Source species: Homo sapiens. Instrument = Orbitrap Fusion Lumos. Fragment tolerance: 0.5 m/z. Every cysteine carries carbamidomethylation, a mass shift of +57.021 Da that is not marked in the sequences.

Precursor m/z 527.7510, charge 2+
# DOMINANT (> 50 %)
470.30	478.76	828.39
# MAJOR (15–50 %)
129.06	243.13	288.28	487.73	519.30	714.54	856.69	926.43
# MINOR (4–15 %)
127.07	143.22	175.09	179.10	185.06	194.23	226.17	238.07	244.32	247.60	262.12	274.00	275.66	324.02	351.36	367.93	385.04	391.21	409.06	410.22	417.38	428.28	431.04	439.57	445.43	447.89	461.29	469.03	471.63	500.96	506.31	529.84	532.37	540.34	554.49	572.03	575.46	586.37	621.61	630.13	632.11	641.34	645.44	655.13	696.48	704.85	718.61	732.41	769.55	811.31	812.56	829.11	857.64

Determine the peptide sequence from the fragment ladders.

The precursor at m/z 527.7510, charge 2+, has a neutral mass of 1053.487 Da.

Beginning at water plus a proton (19.018), read the y ions from the C-terminus:
y1 175.09: +156.07 = R
y2 288.28: +113.19 = L/I
y3 417.38: +129.10 = E
y4 532.37: +114.99 = D
y5 645.44: +113.07 = L/I
y(n) 926.43: +280.99 = an unresolved gap
Last y ion to MH+: 128.06 = K/Q

Take a proton (1.007) as the start and read the b series from the N-terminus:
b2 243.13: +242.12 = perhaps E + L/I, or K/Q + N (order unknown)
b(n) 410.22: +167.09 = an unresolved gap

Given the precursor mass, the b ion at 243.13 and the y ion at 926.43 break bonds that are 114.06 apart: N

Result: (K/Q)N(167.09 Da)LDELR, incomplete where a mass is shown. Each L may be isoleucine.

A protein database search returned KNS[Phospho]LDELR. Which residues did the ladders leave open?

Gap 167.09 -> S[Phospho] (166.998)
Its calculated mass is 1053.486 Da, and the precursor gives 1053.487.

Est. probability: 99%
Peaks accounted for:
m/z 478.76: p-H3PO4++
m/z 828.39: y7-H3PO4
m/z 714.54: y6-H3PO4
m/z 288.28: y2
m/z 243.13: b2
m/z 926.43: y7
m/z 175.09: y1
m/z 645.44: y5
m/z 532.37: y4
m/z 540.34: b5-H3PO4
m/z 506.31: b4-NH3
m/z 226.17: b2-NH3
m/z 417.38: y3
m/z 410.22: b3